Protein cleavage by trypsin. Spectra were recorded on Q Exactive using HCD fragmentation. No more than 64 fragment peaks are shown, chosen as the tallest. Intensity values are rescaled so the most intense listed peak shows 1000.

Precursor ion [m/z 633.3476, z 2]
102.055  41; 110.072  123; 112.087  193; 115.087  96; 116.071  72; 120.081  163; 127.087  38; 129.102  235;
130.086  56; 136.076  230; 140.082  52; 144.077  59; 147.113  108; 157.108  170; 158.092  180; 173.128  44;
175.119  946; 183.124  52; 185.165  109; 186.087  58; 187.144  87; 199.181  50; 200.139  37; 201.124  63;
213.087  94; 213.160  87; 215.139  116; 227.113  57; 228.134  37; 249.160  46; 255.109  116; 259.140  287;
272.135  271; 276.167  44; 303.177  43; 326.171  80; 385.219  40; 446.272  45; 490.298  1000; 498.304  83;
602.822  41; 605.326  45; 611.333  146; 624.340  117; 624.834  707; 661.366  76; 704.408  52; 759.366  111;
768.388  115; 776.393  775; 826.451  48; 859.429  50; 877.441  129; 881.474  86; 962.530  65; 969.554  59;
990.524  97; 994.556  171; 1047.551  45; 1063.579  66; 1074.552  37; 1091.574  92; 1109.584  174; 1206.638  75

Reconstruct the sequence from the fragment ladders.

Precursor m/z 633.3476, charge 2+, neutral mass 1264.681 Da.

y series, read from the C-terminus, starting from water plus a proton (19.018):
y1 175.119: +156.101 = R
y2 276.167: +101.048 = T
y4 490.298: +214.131 = a mass that would fit L/I + T
y5 605.326: +115.028 = D
y6 768.388: +163.062 = Y
y7 881.474: +113.086 = L/I
y8 994.556: +113.082 = L/I
y9 1109.584: +115.028 = D
Delta (MH+ - last y): 156.10 = R

Beginning at a proton (1.007), read the b ions from the N-terminus:
b2 272.135: +271.128 = a mass that would fit D + R
b3 385.219: +113.084 = L/I
b4 498.304: +113.085 = L/I
b5 661.366: +163.062 = Y
b6 776.393: +115.027 = D
b7 877.441: +101.048 = T
b8 990.524: +113.083 = L/I
b9 1091.574: +101.050 = T
The last b ion falls 156.10 short of MH+ minus water, which corresponds to R

Matched to RDLIYDTLTR, 1264.678 Da calc. The ladders do not distinguish L from I.

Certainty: 99%
Explained peaks: {"y1": 175.119, "y2": 276.167, "y4": 490.298, "y5": 605.326, "y6": 768.388, "y7": 881.474, "y8": 994.556, "y9": 1109.584, "b2": 272.135, "b3": 385.219, "b4": 498.304, "b5": 661.366, "b6": 776.393, "b7": 877.441, "b8": 990.524, "b9": 1091.574, "y1-H2O": 157.108, "y1-NH3": 158.092, "y2-NH3": 259.140, "b2-NH3": 255.109, "b6-NH3": 759.366, "b7-H2O": 859.429, "b9-NH3": 1074.552, "a8": 962.530, "a9": 1063.579, "prec-H2O^2+": 624.340, "prec-NH3^2+": 624.834, "int(TL-CO)": 187.144, "int(TL)": 215.139, "R-NH3 immonium": 112.087, "Y immonium": 136.076}